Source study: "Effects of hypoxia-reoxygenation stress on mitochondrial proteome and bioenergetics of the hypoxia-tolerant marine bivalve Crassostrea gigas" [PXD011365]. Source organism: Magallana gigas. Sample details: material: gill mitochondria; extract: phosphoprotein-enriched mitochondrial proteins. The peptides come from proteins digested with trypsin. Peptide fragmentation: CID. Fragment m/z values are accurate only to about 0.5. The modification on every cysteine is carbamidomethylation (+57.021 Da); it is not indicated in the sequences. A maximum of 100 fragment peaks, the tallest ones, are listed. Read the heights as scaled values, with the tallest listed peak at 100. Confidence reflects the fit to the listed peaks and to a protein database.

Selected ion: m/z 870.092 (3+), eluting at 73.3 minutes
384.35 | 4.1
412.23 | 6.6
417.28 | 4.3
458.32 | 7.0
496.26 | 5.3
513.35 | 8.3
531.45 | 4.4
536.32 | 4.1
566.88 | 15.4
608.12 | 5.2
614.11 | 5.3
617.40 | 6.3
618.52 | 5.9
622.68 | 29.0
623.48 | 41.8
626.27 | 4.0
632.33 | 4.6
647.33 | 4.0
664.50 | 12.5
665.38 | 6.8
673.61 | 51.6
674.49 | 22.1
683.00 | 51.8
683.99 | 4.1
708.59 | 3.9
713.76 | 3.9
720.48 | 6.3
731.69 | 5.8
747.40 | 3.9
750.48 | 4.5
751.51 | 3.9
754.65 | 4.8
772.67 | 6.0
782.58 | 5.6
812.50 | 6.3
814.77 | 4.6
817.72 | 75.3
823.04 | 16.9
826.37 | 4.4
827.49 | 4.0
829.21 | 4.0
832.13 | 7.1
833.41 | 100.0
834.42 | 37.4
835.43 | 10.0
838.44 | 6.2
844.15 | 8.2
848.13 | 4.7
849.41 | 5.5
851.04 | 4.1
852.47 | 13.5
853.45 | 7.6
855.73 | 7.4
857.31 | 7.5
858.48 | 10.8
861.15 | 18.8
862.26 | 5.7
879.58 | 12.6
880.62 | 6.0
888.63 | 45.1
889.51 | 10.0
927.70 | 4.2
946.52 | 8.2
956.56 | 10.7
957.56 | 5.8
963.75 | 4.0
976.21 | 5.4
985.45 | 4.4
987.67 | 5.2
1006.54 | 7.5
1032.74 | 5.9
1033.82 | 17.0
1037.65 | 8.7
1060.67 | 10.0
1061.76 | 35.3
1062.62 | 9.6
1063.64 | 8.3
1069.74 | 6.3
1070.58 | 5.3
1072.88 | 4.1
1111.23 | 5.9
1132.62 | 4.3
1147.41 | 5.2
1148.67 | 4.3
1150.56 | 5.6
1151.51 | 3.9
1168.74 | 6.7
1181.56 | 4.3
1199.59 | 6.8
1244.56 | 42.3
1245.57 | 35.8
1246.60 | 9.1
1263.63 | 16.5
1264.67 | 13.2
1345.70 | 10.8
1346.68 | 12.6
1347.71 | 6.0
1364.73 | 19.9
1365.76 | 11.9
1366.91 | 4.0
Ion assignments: 536.32 = y5, 833.41 = y8 +PAE, 946.52 = y9 +I, 1060.67 = y10 +N, 1147.41 = y11 +S, 1244.56 = y12 +P, 1345.70 = y13 +T, 673.61 = y13++, 987.67 = y20++, 750.48 = b7, 1006.54 = b10 +QGA, 1150.56 = b12 +GS, 1263.63 = b13 +I, 1364.73 = b14 +T, 683.00 = b14++, 888.63 = b18++, 647.33 = y6-H2O, 664.50 = y13-H2O++, 617.40 = b6-H2O, 1346.68 = b14-H2O, 823.04 = b17-H2O++, 879.58 = b18-H2O++, 834.42 = y8 iso1, 1151.51 = b12 iso1, 1245.57 = y12 iso1, 1264.67 = b13 iso1, 1347.71 = b14-H2O iso1, 1365.76 = b14 iso1
Rank 1: LAALHEDQGAGSITPSNIPAEAGCTK
Certainty: confident
Chemical formula: C109H178N32O40S | Theoretical neutral mass: 2607.2599 Da | Explained intensity: 47% | Protein match: Uncharacterized protein (A0A8W8LLD9) | Position in protein: 420-445 | Taxon: Magallana gigas